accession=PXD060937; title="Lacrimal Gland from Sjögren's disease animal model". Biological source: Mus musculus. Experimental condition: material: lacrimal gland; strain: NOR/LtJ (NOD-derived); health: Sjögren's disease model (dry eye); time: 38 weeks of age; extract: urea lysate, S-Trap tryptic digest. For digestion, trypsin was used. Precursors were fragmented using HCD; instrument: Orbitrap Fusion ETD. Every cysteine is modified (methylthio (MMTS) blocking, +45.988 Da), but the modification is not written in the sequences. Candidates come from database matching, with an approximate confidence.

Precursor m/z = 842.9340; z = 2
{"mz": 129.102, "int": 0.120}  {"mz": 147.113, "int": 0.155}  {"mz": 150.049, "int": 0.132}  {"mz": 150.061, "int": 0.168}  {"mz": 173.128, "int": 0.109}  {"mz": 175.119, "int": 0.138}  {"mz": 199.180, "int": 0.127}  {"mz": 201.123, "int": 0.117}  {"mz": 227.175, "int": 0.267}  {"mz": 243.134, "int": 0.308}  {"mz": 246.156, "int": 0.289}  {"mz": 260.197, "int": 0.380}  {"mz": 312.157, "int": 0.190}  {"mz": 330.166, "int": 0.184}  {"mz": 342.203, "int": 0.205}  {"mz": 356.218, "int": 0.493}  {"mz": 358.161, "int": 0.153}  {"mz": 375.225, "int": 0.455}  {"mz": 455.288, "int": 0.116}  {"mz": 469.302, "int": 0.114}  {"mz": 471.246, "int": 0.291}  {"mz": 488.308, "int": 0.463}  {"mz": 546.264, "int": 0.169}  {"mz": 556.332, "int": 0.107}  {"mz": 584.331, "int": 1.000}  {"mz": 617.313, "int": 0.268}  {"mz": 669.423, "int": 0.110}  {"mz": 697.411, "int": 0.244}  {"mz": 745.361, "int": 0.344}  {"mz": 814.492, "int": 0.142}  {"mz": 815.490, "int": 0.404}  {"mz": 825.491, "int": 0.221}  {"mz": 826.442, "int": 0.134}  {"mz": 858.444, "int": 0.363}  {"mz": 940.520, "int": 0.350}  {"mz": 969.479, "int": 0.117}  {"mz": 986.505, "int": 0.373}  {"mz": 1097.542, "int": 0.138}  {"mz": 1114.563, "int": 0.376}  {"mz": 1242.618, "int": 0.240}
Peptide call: LESLQQQLQAANDAR (near certain, 99%)
Mass error: -0.3 ppm
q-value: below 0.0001
Order not fixed by the main ion series: L1-E2, Q9-A10, A11-D13
Explained peaks: 175.119 = y1; 246.156 = y2; 546.264 = y5; 745.361 = y7; 858.444 = y8; 986.505 = y9; 1114.563 = y10; 1242.618 = y11; 243.134 = b2; 330.166 = b3; 940.520 = b8; 969.479 = y9-17; 1097.542 = y10-17; 312.157 = b3-18